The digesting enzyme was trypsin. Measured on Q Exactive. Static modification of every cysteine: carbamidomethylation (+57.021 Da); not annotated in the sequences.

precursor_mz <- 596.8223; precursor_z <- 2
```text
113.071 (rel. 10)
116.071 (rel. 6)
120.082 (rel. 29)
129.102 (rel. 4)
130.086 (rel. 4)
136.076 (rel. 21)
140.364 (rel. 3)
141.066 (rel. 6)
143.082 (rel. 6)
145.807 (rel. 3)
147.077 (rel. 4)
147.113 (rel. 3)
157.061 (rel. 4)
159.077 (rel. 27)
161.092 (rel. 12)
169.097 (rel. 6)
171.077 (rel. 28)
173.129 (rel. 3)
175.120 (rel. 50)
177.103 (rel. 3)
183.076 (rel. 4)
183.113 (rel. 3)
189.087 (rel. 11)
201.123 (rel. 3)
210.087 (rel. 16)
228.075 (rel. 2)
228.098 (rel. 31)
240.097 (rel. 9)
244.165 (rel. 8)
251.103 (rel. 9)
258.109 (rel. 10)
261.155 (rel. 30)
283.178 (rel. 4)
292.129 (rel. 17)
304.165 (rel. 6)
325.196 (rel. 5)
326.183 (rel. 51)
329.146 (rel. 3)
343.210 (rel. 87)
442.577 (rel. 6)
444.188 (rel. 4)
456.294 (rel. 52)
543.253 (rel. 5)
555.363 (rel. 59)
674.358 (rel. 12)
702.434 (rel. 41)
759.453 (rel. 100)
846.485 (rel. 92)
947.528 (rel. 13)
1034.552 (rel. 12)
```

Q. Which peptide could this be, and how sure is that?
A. ASSTSGFVIPAR
Probability: 99%

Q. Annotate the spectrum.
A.
120.082  immonium F
141.066  b2-H2O
159.077  b2
161.092  internal ST-CO
169.097  internal PA
171.077  internal ST-H2O
175.120  y1
189.087  internal ST
228.098  b3-H2O
292.129  internal SGF
304.165  internal GFV
325.196  y3-H2O
326.183  y3-NH3
329.146  b4-H2O
343.210  y3
456.294  y4
555.363  y5
702.434  y6
759.453  y7
846.485  y8
947.528  y9